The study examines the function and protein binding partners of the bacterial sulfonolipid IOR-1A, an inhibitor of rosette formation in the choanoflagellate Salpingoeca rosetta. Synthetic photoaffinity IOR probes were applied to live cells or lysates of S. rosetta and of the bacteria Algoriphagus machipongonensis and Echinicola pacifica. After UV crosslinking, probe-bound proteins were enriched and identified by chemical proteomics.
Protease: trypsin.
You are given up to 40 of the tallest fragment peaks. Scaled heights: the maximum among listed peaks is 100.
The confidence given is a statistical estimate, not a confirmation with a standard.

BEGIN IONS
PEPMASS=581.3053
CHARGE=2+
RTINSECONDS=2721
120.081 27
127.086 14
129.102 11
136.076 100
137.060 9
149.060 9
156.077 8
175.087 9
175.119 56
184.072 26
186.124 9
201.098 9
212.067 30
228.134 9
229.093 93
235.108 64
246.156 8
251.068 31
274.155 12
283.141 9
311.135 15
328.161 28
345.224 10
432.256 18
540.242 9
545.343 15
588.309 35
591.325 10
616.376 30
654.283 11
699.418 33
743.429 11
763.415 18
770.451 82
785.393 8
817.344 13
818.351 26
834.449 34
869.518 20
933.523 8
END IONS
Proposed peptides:
- NNVAM(ox)ALSVAR, probability 0.99
PTMs: oxidation on M5; Theoretical neutral mass: 1160.5972 Da; Precursor mass error: -1.0 ppm; Explained intensity: 52%; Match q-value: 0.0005; Measured neutral mass: 1160.596 Da; Order not fixed by the main ion series: none
Fragment assignments: 175.119 [y1] | 201.098 [a2] | 212.067 [b2-NH3] | 229.093 [b2] | 246.156 [y2] | 311.135 [b3-NH3] | 328.161 [b3] | 345.224 [y3] | 432.256 [y4] | 545.343 [y5] | 616.376 [y6] | 699.418 [y7-CH4SO] | 763.415 [y7] | 770.451 [y8-CH4SO] | 834.449 [y8] | 869.518 [y9-CH4SO] | 933.523 [y9]